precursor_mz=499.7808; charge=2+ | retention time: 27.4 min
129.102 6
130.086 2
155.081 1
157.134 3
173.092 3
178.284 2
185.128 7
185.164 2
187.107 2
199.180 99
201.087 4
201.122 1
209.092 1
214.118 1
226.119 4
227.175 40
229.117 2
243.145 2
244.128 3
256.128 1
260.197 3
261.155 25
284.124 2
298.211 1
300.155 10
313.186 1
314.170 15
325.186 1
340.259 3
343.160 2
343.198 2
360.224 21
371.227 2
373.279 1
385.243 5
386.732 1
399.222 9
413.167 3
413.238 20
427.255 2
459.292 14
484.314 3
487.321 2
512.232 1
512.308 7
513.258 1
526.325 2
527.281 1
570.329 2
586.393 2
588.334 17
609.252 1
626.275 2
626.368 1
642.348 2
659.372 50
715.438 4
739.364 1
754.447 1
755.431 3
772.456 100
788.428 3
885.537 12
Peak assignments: 260.20: y2 +LK, 373.28: y3 +I, 487.32: y4 +N, 586.39: y5 +V, 715.44: y6 +E, 284.12: b2 +[+26.0157]-EQ, 413.17: b3 +E, 512.23: b4 +V, 626.28: b5 +N, 739.36: b6 +I, 129.10: y1-H2O, 130.09: y1-NH3, 413.24: y7-H2O^2, 609.25: b5-NH3, 256.13: a2
Putative IDs:
* [+26.0157]-EQEVNILK	tentative

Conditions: Enzyme: trypsin. Instrument: Orbitrap Fusion Lumos (fragmentation by HCD).